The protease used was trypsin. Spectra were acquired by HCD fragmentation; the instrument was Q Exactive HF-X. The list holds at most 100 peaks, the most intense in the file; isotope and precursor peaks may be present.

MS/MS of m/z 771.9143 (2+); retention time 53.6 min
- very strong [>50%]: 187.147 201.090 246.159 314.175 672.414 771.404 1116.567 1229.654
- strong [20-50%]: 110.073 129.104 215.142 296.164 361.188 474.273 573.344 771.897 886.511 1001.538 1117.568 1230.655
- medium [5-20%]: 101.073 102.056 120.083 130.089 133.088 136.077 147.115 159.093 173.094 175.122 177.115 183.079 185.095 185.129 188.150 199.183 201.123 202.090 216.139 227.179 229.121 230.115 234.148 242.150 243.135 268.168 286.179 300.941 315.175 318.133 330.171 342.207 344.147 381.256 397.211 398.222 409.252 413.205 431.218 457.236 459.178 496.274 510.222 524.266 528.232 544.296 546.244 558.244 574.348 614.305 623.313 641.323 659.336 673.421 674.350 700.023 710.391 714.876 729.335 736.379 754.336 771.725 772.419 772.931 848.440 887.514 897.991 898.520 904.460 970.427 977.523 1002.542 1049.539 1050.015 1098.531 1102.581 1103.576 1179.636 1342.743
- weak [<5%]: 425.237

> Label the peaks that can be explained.
175.122	y_1+ +R
246.159	y_2+ +A
361.188	y_3+ +D
474.273	y_4+ +I
573.344	y_5+ +V
672.414	y_6+ +V
886.511	y_8+ +DV
1001.538	y_9+ +D
1116.567	y_10+ +D
1229.654	y_11+ +L
1342.743	y_12+ +I
201.090	b_2+ +EA
314.175	b_3+ +I
183.079	b_2-H2O+
296.164	b_3-H2O+
409.252	b_4-H2O+
754.336	b_7-H2O+
102.056	a_1+
173.094	a_2+
286.179	a_3+
185.129	AI internal
199.183	IL-CO internal
227.179	IL internal
229.121	LD internal
342.207	ILD internal
344.147	LDD internal
457.236	ILDD internal
459.178	LDDD internal
315.175	b_3+ isotope
574.348	y_5+ isotope
673.421	y_6+ isotope
887.514	y_8+ isotope
1002.542	y_9+ isotope
1117.568	y_10+ isotope
1230.655	y_11+ isotope

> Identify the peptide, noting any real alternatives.
  EAILDDDVVVIDAR: confident, 99%